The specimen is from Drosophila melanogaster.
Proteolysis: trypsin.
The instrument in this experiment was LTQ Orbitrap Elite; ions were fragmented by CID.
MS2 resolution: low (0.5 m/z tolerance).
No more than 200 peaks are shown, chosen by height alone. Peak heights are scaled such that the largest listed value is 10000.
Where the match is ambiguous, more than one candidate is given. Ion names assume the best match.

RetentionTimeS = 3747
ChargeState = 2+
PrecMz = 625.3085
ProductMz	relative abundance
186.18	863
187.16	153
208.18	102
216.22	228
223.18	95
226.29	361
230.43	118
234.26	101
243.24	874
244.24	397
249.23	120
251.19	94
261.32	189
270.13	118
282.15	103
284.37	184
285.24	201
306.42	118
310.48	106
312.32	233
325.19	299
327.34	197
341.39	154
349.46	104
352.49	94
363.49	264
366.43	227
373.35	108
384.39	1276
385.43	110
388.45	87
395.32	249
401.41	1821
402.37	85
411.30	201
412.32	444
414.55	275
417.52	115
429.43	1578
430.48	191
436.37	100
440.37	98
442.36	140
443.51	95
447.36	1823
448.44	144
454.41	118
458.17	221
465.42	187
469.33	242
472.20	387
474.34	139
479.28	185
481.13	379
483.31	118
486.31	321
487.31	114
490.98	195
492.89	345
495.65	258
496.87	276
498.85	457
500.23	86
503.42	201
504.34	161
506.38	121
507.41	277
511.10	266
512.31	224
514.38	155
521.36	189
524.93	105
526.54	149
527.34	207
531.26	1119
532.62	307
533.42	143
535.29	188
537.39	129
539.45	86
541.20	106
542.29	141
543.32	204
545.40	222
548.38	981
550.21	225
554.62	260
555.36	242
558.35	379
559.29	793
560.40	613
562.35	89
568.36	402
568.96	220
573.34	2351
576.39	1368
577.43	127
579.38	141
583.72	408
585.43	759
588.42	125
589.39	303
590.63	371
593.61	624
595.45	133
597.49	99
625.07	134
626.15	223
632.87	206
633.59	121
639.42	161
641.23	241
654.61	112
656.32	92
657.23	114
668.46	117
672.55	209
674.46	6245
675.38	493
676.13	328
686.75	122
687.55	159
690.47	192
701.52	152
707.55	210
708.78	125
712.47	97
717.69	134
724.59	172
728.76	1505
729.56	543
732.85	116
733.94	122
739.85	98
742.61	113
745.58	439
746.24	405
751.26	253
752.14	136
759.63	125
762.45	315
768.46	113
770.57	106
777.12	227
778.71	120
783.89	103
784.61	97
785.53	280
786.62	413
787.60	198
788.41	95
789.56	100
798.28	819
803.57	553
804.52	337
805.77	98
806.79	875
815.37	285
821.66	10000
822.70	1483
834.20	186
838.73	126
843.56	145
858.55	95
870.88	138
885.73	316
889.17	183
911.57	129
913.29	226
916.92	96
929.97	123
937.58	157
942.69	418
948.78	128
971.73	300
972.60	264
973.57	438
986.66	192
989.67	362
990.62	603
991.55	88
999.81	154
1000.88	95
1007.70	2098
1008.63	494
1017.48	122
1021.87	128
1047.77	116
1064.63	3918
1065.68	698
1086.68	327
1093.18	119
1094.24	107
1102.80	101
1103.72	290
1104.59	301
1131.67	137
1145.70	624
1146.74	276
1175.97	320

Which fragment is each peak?
y3 +WNK at 447.36 | y4 +L at 560.40 | y6 +GG at 674.46 | y7 +F at 821.66 | y8 +W at 1007.70 | y9 +G at 1064.63 | b2 +NA at 186.18 | b3 +G at 243.24 | b5 +WF at 576.39 | b10 at 1103.72 | y8-NH3 at 990.62 | b3-NH3 at 226.29 | b4-NH3 at 412.32 | b5-H2O at 558.35 | b8-H2O at 785.53 | b10-NH3 at 1086.68 | a4 at 401.41 | a5 at 548.38 | b4 or y3-H2O at 429.43 | y3 isotope at 448.44 | b5 isotope at 577.43 | y6 isotope at 675.38 | y7 isotope at 822.70 | y8-NH3 isotope at 991.55 | y8 isotope at 1008.63 | y9 isotope at 1065.68

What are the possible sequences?
NAGWFGGLWNK
Estimated confidence: 99%

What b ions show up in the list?
b2, b3, b5 and b10.